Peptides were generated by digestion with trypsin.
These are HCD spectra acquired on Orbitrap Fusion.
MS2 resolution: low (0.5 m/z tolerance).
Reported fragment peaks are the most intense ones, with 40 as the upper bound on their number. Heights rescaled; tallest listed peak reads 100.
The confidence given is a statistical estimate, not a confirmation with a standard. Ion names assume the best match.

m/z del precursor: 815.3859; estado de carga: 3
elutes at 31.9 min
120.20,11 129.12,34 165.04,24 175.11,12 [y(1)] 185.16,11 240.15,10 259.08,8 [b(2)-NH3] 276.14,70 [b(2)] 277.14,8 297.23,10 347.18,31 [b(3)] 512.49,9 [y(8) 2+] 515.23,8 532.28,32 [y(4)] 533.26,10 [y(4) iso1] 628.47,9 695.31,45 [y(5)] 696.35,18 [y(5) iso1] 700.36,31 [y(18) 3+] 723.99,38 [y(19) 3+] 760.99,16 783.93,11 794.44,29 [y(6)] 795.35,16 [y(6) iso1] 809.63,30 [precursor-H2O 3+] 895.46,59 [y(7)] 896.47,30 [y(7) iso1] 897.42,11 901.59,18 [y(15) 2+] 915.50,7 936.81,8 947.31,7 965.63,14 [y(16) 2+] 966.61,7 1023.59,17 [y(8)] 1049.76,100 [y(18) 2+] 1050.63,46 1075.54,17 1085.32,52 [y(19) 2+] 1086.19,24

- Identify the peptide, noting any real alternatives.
  - FQAPAKESCVECQKTVYPMER, probability 0.99

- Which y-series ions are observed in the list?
  y1, y4, y5, y6, y7, y8, y15, y16, y18 and y19.

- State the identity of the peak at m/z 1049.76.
  m/z 1049.76 is due to y(18) 2+, that is, the last 18 residues (PAKESCVECQKTVYPMER), charge 2+.

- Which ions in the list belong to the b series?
  b2 and b3.